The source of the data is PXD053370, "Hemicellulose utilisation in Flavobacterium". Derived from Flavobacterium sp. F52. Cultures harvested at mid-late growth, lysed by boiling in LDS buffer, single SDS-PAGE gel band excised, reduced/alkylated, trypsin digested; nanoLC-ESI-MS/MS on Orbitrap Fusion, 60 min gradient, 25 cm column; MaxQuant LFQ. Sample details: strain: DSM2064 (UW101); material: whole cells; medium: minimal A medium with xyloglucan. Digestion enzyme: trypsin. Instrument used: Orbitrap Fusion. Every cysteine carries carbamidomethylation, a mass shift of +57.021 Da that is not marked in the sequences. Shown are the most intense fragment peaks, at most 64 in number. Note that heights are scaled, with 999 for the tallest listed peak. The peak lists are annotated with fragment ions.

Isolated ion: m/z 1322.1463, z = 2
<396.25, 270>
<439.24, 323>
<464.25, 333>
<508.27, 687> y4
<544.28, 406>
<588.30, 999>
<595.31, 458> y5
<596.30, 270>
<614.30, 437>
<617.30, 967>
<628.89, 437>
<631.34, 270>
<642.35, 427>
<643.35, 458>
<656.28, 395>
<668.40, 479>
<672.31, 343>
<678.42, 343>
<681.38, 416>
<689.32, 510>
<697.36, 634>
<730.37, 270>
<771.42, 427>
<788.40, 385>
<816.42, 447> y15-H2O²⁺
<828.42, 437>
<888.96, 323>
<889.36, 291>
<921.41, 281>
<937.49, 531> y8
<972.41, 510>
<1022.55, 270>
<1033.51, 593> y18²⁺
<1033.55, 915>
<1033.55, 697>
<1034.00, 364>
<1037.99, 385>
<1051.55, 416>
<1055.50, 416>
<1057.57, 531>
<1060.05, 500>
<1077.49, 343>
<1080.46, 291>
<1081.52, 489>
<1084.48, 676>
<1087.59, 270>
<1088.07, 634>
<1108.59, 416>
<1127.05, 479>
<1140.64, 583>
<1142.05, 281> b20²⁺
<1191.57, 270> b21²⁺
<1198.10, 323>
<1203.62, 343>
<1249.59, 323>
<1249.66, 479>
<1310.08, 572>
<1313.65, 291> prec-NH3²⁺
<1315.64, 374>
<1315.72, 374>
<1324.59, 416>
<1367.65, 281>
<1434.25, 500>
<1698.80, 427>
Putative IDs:
- YSIVDWDDVKDAVAEQITSFVDK | 0.90
Mods: none; Chemical formula: C119H179N27O41; Monoisotopic mass: 2642.2752 Da; Precursor mass error: +1.1 ppm; Intensity explained: 13%; Bonds covered: 6 of 22; Measured neutral mass: 2642.278 Da